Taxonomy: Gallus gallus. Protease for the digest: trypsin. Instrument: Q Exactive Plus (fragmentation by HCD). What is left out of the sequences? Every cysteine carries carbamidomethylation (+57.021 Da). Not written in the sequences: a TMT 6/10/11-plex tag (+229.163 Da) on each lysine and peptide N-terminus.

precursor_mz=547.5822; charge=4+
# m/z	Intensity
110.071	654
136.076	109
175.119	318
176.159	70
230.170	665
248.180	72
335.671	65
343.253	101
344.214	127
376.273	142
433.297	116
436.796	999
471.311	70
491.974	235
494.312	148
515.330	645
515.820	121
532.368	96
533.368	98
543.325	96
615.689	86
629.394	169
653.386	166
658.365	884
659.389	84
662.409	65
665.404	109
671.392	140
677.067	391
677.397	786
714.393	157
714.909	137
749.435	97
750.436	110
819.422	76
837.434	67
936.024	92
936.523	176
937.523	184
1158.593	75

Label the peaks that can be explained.
y1 = 175.119 | y5²⁺ = 436.796 | y6²⁺ = 494.312 | y8³⁺ = 491.974 | y11³⁺ = 615.689 | b1 = 343.253 | b2 = 471.311 | b4 = 714.393 | b7²⁺ = 658.365 | b8²⁺ = 714.909 | y3-NH3 = 629.394 | parent-NH3⁴⁺ = 543.325 | cleaved tag = 230.170

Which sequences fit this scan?
LQQDKEDLINKR (almost certain)

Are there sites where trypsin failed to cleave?
The number of missed sites is 2: after K5 and K11.

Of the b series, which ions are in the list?
b1, b2, b4, b7 and b8.